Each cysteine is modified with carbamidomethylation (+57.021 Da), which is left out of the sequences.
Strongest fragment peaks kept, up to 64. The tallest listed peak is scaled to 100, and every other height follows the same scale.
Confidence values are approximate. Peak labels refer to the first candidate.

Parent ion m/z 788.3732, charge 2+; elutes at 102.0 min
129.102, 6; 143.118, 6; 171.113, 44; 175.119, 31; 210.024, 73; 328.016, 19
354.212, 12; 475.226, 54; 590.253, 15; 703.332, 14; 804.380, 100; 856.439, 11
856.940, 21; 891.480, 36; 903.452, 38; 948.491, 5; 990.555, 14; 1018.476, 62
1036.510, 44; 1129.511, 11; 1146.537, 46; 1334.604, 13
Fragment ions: 175.119: y1; 475.226: y4; 590.253: y5; 703.332: y6; 804.380: y7; 903.452: y8; 1018.476: y9; 1146.537: y10; 1334.604: y12; 171.113: b2; 1129.511: y10-NH3; 143.118: a2
Interpretation: VAAGMQDVTLDGQDR
Probability correct: 99%
Modifications: none; Molecular formula: C63H106N20O25S; Theoretical neutral mass: 1574.7359 Da; Precursor mass error: -2.6 ppm; Explained intensity: 64%; Bonds covered: 10 of 14; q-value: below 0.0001; From protein: Methyl-accepting chemotaxis protein McpA (mcpA, Q88KP1)

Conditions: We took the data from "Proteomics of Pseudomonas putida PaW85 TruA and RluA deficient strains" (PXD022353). The sample is from Pseudomonas putida KT2440. The sample: strain: PaW85 (KT2440 isogenic); material: whole cells; genotype: wild type; medium: M9 glucose + casamino acids; time: mid-log phase. Digestion of the proteins employed trypsin. Data were collected on LTQ Orbitrap XL.